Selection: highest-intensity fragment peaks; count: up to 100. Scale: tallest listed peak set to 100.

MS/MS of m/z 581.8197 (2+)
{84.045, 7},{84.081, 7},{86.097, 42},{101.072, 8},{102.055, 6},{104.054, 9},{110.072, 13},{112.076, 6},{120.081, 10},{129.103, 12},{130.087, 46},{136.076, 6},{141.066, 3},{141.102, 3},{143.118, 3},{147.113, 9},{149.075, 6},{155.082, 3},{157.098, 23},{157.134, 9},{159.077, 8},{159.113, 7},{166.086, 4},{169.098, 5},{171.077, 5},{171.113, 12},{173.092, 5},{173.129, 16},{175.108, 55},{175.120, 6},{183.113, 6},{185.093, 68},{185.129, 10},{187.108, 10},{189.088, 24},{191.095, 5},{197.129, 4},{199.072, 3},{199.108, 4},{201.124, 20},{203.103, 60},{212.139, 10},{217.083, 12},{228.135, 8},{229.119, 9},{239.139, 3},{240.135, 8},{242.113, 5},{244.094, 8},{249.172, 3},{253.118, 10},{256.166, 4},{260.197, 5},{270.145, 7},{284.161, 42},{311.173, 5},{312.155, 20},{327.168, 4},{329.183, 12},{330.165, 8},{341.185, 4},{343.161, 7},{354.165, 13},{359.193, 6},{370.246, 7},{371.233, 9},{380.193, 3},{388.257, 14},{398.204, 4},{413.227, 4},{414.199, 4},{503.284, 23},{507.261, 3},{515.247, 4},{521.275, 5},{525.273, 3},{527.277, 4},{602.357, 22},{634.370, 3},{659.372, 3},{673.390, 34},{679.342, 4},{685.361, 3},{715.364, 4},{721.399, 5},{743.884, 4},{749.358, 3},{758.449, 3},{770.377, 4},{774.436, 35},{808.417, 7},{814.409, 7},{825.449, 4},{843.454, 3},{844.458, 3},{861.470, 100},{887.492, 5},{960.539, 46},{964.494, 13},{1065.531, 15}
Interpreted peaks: [(147.113, "y1"), (260.197, "y2"), (388.257, "y3"), (503.284, "y4"), (602.357, "y5"), (673.390, "y6"), (774.436, "y7"), (861.470, "y8"), (960.539, "y9"), (203.103, "b2"), (129.103, "y1-H2O"), (130.087, "y1-NH3"), (370.246, "y3-H2O"), (371.233, "y3-NH3"), (843.454, "y8-H2O"), (185.093, "b2-H2O"), (284.161, "b3-H2O"), (175.108, "a2"), (143.118, "int(AV-CO)"), (155.082, "int(TA-H2O)"), (159.113, "int(VS-CO)"), (169.098, "int(VS-H2O)"), (171.077, "int(ST-H2O)"), (171.113, "int(AV)"), (173.092, "int(TA)"), (173.129, "int(TV-CO)"), (183.113, "int(TV-H2O)"), (187.108, "int(VS)"), (189.088, "int(ST)"), (201.124, "int(TV)"), (244.094, "int(DQ)"), (343.161, "int(VDQ)"), (359.193, "int(VSTA)"), (414.199, "int(AVDQ)"), (84.045, "imm. Q-NH3"), (84.081, "imm. K-NH3"), (86.097, "imm. L/I"), (101.072, "imm. Q"), (844.458, "y8-H2O isotope")]
Peptide: TTVSTAVDQLK
Conf.: 99%
Calculated mass: 1161.6241 Da
Organism: Streptomyces rimosus

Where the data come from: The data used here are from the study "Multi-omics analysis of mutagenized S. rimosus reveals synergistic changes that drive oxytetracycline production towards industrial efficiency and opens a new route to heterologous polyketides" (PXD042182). The sample was prepared from Streptomyces rimosus subsp. rimosus. Experimental condition: material: cells. For digestion, trypsin was used. Acquired on Q Exactive HF. Fragments with a clear isotope pattern were recalculated as singly charged ions.